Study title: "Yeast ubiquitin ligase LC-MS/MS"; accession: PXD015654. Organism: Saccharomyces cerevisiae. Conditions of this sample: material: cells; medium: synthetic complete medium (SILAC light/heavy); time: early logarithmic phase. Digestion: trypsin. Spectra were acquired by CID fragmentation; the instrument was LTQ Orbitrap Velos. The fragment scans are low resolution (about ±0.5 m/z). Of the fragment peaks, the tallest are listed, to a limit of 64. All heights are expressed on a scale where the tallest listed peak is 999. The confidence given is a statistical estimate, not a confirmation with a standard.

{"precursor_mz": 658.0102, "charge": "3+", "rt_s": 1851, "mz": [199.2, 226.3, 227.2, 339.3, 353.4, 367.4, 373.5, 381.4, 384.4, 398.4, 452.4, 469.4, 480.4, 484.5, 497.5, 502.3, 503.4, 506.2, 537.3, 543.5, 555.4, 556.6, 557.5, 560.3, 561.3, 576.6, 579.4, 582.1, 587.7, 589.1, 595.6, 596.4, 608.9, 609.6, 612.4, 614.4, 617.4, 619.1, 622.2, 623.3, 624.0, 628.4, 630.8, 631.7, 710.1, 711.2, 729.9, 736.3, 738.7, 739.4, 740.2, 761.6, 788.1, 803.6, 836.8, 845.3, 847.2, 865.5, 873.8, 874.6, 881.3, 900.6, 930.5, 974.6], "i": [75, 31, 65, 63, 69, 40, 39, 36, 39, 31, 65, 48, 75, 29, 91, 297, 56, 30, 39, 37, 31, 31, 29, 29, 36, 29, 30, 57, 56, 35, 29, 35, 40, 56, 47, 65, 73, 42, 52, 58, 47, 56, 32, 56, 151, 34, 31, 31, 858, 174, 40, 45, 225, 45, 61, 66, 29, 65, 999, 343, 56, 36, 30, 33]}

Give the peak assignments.
y4 502.3
y5 +D 617.4
y13^2 710.1
y14^2 +G 738.7
y15^2 +V 788.1
y17^2 +GN 873.8
b2 +LL 227.2
b4 +GN 398.4
b5 +V 497.5
y4 13C 503.4

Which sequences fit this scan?
LLGNVGNSSNTGIKDPTER (confidence 0.99)